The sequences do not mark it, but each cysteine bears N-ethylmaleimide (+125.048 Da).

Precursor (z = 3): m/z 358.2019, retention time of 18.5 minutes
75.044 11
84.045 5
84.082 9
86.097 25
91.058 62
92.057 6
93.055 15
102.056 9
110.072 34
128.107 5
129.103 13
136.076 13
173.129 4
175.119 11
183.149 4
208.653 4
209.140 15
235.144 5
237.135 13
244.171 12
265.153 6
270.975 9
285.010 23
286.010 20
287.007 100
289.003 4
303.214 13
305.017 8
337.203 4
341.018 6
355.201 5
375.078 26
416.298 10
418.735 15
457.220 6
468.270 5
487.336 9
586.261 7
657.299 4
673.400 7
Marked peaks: 175.119 (y1 +R) | 303.214 (y2 +K) | 416.298 (y3 +L) | 208.653 (y3^2) | 487.336 (y4 +A) | 244.171 (y4^2) | 673.400 (y6 +GQ(+0.98)) | 337.203 (y6^2) | 418.735 (y7^2 +Y) | 468.270 (y8^2 +V) | 237.135 (b2 +HV) | 457.220 (b4 +YG) | 586.261 (b5 +Q(+0.98)) | 657.299 (b6 +A) | 209.140 (a2) | 84.082 (Imm-K-NH3) | 86.097 (Imm-L/I) | 110.072 (Imm-H) | 136.076 (Imm-Y)
Likeliest peptide: HVYGQ(+0.98)ALKR - 0.99
Modified residues: deamidation on Q5
Formula: C48H77N15O13
Precursor error: +1.2 ppm
Cleavages seen: 8 of 8
From protein: Coronin (coro, A0A0B4KEJ7)
Location: 13-21
Organism: Drosophila melanogaster
Measured neutral mass: 1071.584 Da
Order not fixed by the main ion series: none

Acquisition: The sample was taken from Drosophila melanogaster. Conditions of this sample: strain: S2R+; material: cells; silac mix: Hakai knockdown (heavy) vs lacZ control knockdown (light), forward. The digestion used trypsin. The spectra come from Q Exactive Plus, and fragmentation was by HCD.